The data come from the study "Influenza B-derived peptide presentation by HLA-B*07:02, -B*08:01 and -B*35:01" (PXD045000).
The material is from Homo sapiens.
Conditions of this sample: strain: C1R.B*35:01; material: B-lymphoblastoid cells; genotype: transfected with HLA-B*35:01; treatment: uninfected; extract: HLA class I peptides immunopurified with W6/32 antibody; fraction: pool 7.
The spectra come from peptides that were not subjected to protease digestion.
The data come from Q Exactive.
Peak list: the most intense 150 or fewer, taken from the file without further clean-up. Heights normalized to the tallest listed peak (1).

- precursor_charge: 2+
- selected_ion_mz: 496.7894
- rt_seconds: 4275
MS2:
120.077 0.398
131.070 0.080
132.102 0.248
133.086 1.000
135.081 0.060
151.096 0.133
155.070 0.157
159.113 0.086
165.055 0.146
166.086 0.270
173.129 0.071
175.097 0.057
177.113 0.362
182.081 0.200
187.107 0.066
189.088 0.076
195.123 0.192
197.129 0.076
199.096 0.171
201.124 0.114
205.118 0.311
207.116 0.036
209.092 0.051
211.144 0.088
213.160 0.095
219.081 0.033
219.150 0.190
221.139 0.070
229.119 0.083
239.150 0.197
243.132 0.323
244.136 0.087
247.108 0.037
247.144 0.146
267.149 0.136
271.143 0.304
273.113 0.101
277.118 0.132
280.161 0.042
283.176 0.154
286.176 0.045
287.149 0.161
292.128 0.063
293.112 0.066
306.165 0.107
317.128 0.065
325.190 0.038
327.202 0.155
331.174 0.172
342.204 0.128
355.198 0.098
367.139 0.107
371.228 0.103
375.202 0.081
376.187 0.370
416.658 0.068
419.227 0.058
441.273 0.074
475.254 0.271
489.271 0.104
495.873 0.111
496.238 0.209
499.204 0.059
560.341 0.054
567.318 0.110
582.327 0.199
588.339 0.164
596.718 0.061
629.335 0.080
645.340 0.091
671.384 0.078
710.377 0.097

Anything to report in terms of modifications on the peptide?
None.

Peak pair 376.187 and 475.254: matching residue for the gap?
Gap of 99.067 observed, consistent with residue mass 99.068 for valine (V).

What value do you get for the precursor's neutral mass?
Multiplying (m/z − 1.00728) by 2 gives a neutral mass of 991.564 Da.

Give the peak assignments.
205.118 -> y2, 306.165 -> y3, 247.144 -> b2, 376.187 -> b3, 475.254 -> b4, 588.339 -> b5, 187.107 -> y2-H2O, 219.150 -> a2, 560.341 -> a5

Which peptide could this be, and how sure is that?
  VFEVIVTSV | 99%

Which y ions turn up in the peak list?
y2 and y3.

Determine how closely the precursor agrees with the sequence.
Theoretical m/z 496.7868; mass error +5.3 ppm.

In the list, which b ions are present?
b2, b3, b4 and b5.